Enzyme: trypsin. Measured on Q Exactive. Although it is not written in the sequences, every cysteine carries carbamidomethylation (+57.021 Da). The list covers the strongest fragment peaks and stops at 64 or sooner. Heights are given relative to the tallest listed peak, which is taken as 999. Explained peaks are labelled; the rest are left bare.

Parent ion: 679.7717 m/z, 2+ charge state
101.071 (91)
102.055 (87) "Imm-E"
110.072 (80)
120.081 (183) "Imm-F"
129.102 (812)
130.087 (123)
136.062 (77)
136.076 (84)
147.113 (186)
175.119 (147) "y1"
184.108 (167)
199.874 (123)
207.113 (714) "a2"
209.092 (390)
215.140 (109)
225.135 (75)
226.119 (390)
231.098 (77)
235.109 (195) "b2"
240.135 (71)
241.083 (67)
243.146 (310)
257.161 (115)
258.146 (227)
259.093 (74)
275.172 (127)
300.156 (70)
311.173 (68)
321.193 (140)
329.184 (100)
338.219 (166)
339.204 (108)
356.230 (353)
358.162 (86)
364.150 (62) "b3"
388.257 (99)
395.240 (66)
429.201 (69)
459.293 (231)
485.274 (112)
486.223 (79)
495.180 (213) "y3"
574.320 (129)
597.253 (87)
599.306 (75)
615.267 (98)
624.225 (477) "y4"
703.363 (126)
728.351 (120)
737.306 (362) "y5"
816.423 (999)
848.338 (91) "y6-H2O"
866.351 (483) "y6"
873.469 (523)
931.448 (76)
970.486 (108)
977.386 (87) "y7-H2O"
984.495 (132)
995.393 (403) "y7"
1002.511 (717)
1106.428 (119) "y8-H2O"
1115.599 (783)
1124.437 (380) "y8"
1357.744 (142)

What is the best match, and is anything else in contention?
SFEEEIECCR
Confidence: 99%
Likely interfering peptide: NKLEGLEDALQK, 2+, precursor 679.37. Ions: 147.113 is y1 | 243.146 is b2 | 275.172 is y2 | 356.230 is b3 | 388.257 is y3 | 459.293 is y4 | 485.274 is b4 | 574.320 is y5 | 703.363 is y6 | 873.469 is y8 | 970.486 is b9 | 1002.511 is y9 | 1115.599 is y10